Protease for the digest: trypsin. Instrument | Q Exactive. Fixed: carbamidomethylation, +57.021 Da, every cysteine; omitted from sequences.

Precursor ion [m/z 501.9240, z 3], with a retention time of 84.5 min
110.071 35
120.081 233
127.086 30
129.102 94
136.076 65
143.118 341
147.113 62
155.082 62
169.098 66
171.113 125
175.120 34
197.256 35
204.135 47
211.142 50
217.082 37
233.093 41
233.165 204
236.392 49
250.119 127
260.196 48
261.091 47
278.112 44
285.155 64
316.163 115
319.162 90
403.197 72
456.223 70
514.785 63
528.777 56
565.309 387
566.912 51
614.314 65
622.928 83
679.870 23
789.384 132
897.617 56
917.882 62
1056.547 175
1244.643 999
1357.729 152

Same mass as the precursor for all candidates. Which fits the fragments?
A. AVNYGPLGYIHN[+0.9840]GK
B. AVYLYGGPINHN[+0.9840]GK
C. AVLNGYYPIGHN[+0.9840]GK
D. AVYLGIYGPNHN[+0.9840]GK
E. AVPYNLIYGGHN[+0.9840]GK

A.

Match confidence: firm
Assignments:
  110.071 immonium H
  129.102 y1-H2O
  136.076 immonium Y
  143.118 a2
  147.113 y1
  171.113 b2
  204.135 y2
  285.155 b3
  319.162 y3
  456.223 y4
  528.777 y10^2+
  789.384 y7
  1056.547 y10